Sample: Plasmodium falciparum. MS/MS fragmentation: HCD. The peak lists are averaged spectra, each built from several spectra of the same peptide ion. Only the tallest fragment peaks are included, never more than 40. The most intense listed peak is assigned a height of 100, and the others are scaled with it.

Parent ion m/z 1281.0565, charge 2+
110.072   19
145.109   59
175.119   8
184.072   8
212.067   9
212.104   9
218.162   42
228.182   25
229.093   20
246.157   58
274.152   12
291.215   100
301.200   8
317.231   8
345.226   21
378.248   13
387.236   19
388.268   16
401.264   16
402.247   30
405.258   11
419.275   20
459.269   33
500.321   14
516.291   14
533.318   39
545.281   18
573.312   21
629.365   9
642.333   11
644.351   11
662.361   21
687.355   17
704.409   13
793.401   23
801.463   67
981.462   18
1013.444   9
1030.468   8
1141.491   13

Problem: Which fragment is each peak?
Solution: y1 +K(+144.10) at 291.215; y2 +Q at 419.275; y3 +N at 533.318; y4 +E at 662.361; y5 +M at 793.401; y7 +GM at 981.462; y8 +C(+57.02) at 1141.491; b1 +(+144.10)-T at 246.157; b2 +V at 345.226; b3 +N at 459.269; b4 +N at 573.312; b5 +N at 687.355; b8 +NND at 1030.468; y2-H2O at 401.264; y2-NH3 at 402.247; y3-NH3 at 516.291; y4-H2O at 644.351; b8-NH3 at 1013.444; a1 at 218.162; a2 at 317.231; internal-NN at 229.093; tag ion at 145.109

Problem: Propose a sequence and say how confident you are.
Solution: (+144.10)-TVNNNNNDENFC(+57.02)GMMENQK(+144.10) (prob. 99%)

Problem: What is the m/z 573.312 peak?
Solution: mz=573.312; ion=b4; description=the first 4 residues (TVNN), charge 1+

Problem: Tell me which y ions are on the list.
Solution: y1, y2, y3, y4, y5, y7 and y8.